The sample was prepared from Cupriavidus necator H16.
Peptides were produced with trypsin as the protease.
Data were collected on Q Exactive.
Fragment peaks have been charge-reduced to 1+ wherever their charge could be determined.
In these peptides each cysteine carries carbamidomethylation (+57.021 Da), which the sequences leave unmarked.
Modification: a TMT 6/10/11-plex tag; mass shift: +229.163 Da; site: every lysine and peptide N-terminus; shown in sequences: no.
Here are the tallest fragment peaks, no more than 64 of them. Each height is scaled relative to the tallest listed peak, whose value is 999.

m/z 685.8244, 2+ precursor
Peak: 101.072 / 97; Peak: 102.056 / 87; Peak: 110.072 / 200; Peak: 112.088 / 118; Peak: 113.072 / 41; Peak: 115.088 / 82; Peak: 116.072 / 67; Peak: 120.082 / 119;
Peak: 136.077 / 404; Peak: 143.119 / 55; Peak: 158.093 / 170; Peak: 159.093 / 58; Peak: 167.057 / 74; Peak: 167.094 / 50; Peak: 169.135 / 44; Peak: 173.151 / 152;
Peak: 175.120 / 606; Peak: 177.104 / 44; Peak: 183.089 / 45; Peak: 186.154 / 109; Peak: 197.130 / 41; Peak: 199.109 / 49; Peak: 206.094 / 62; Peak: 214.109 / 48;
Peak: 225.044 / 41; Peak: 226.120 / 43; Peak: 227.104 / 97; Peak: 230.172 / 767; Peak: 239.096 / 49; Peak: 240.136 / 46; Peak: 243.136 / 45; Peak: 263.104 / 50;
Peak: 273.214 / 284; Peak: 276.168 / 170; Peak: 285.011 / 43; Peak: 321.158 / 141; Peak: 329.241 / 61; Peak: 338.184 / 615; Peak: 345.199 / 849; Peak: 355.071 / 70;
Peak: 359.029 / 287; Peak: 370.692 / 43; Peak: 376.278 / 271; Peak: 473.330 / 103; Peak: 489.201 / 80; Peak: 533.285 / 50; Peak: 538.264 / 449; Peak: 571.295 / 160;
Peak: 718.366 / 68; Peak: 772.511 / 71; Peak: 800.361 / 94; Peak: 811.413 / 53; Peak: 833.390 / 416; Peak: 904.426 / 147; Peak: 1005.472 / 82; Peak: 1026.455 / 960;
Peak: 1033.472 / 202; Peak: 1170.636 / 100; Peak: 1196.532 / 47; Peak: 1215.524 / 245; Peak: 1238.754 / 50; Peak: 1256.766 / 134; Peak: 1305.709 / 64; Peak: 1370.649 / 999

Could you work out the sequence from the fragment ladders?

In neutral form, the 2+ precursor at m/z 685.8244 has a mass of 1369.634 Da.

Reading from the C-terminal end, the y series starts at water plus a proton (19.018):
y1 175.120: +156.102 = R
y2 338.184: +163.064 = Y
y4 538.264: +200.080 = a gap that could be A + E
y6 800.361: +262.097 = a gap that could be D + F, or M + M
y8 1026.455: +226.094 = a gap that could be E + P
MH+ - last y ion: 344.19 = D with the terminal +229.16

The b ladder begins at 1.007 (a proton) and is read from the N-terminus:
b1 345.199: +344.192 = D with the terminal +229.16
b3 571.295: +226.096 = a gap that could be E + P
b4 718.366: +147.071 = F
b5 833.390: +115.024 = D
b6 904.426: +71.036 = A
b7 1033.472: +129.046 = E
b8 1196.532: +163.060 = Y
From the last b ion to the whole peptide (MH+, less water): 156.10 = R

Combined: D[226.096]FDAEYR. These steps give only the mass of each gap.

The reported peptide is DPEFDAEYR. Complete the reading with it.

226.096 = PE (calculated 226.095)
Calculated mass 1369.635 Da; observed 1369.634 Da.

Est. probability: 99%
Interpreted peaks:
  102.06 imm E
  112.09 imm R-NH3
  120.08 imm F
  136.08 imm Y
  158.09 y1-NH3
  175.12 y1
  199.11 int. PE-CO
  227.10 int. PE
  230.17 whole tag
  263.10 int. FD
  321.16 y2-NH3
  338.18 y2
  345.20 b1
  489.20 int. PEFD
  538.26 y4
  571.30 b3
  718.37 b4
  800.36 y6
  833.39 b5
  904.43 b6
  1005.47 a7
  1026.46 y8
  1033.47 b7
  1196.53 b8
  1370.65 prec